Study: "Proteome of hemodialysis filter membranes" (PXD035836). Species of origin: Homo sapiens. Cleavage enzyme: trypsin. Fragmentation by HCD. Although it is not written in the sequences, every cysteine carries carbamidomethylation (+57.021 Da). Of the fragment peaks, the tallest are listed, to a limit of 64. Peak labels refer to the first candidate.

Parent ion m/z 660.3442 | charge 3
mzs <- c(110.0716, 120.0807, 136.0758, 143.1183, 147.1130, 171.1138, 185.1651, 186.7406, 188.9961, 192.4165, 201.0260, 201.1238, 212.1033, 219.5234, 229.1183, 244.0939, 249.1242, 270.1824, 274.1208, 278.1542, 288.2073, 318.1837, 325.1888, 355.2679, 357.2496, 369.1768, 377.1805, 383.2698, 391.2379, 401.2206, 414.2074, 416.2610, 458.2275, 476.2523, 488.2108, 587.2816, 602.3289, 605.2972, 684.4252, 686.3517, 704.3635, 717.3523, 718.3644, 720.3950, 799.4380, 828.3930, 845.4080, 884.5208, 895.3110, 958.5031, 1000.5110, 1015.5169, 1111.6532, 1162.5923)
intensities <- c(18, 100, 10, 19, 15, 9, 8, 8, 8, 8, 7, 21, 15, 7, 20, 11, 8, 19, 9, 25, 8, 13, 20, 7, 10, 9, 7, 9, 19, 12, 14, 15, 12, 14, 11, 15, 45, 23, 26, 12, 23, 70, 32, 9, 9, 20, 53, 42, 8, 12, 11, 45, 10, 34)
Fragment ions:
288.21: y2
416.26: y3
602.33: y5
717.35: y6
845.41: y7
958.50: y8
1015.52: y9
1162.59: y10
229.12: b2
458.23: b5
605.30: b6
704.36: b7
828.39: y7-NH3
414.21: y7-H2O++
369.18: b4-H2O
587.28: b6-H2O
686.35: b7-H2O
799.44: b8-H2O
201.12: a2
143.12: internal GI-CO
171.11: internal GI
244.09: internal QD
318.18: internal AFV
377.18: internal GTAF
120.08: imm F
Rank 1: VEGTAFVIFGIQDGEQRI (firm)
PTMs: none | Mass error: -2.6 ppm | Explained intensity: 60% | Cleavage: one end was not made by the enzyme | Residues the ladder does not order: V1-E2, G3-A5, G14-E15, R17-I18